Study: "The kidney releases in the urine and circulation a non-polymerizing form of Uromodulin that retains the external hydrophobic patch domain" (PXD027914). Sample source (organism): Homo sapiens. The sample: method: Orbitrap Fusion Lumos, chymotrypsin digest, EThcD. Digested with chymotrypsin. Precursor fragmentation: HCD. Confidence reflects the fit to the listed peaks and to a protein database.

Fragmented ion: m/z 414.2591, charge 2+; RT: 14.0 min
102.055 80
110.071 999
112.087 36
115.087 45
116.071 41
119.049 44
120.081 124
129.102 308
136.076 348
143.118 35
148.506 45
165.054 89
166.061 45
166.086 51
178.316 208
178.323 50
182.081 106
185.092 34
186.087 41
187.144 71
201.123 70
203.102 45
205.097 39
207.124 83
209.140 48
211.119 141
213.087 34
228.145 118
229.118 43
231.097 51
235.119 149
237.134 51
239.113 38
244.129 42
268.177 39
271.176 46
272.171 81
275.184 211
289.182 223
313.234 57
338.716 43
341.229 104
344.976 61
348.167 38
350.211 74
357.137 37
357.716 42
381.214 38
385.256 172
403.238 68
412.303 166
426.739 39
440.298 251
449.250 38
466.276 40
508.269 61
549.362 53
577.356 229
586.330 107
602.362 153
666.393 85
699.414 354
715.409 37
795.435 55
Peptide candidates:
- KPGGSLRL (low, 55%)
- none of these (low, 45%)
Measured neutral mass: 826.504 Da
Explained peaks:
- imm. R-NH3, 112.087
- y(2)-NH3, 271.176
- y(7)++, 350.211
- y(6), 602.362
- y(7), 699.414